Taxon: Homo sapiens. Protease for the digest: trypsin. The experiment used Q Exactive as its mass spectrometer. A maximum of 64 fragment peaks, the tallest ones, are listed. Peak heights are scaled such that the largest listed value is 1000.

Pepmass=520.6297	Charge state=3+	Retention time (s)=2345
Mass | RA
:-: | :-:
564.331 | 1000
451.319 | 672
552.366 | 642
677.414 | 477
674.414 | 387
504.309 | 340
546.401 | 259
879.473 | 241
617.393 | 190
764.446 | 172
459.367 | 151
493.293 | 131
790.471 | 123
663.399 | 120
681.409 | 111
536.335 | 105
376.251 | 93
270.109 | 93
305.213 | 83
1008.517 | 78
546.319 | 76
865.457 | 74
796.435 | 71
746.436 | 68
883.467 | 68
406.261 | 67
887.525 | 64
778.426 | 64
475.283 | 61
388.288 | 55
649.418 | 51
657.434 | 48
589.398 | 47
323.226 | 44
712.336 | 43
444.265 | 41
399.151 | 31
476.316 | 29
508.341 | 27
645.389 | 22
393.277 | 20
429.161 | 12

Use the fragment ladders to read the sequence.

The 3+ precursor ion, m/z 520.6297, has neutral mass 1558.867 Da.

y series read C-terminus first; origin at water plus a proton (19.018):
y1 451.319: +432.301 = K(+304.21)
y2 552.366: +101.047 = T
y3 681.409: +129.043 = E
y4 796.435: +115.026 = D
y5 883.467: +87.032 = S
Intact peptide (MH+) less the final y ion: 676.41 = an unread stretch

b ions: N-terminus first, starting mass one proton (1.007):
b1 406.261: +405.254 = T with the terminal +304.21
b2 493.293: +87.032 = S
b3 564.331: +71.038 = A
b4 677.414: +113.083 = L/I
b5 764.446: +87.032 = S
b6 879.473: +115.027 = D
b7 1008.517: +129.044 = E
Spacing between the final b ion and MH+ minus water: 533.35 = a gap that could be K(+304.21) + T

The match is (tmtpro)-TSALSDETK(tmtpro) (calculated mass 1558.870 Da). Telling L from I takes more than these masses.

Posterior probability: 99%
Annotation: y1 451.319, y2 552.366, y3 681.409, y4 796.435, y5 883.467, b1 406.261, b2 493.293, b3 564.331, b4 677.414, b5 764.446, b6 879.473, b7 1008.517, y3-H2O 663.399, y4-H2O 778.426, y5-H2O 865.457, b2-H2O 475.283, b3-H2O 546.319, b5-H2O 746.436, a3 536.335, a4 649.418, tag ion 305.213